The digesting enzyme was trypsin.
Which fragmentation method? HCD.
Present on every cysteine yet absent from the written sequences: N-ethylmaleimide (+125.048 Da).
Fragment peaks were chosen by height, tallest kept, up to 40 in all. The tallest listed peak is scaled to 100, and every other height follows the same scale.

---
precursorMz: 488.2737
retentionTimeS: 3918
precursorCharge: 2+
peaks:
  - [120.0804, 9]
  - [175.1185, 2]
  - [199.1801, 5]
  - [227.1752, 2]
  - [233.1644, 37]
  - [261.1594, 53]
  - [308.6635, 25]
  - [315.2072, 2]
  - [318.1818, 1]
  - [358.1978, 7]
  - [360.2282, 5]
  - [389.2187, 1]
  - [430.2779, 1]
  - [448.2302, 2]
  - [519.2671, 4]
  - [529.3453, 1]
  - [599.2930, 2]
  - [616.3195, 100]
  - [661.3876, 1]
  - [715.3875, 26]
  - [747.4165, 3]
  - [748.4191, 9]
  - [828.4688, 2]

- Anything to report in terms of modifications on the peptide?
  No, nothing to report.

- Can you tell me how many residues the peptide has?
  Number of residues: 8.

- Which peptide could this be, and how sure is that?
  FLVPASWR (prob. 99%)

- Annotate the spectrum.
  120.08 Imm-F; 175.12 y1; 233.16 a2; 261.16 b2; 308.66 y5(2+); 358.20 y6(2+); 360.23 b3; 448.23 y3; 519.27 y4; 599.29 y5-NH3; 616.32 y5; 715.39 y6; 828.47 y7

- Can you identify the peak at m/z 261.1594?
  m/z 261.1594: b2, the first 2 residues (FL), charge 1+.

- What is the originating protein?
  Ribosome biogenesis protein YTM1 (YTM1, A0A511KDF0, Rhodotorula toruloides), residues 381 to 388; the same sequence is also encoded elsewhere (other genes: 1).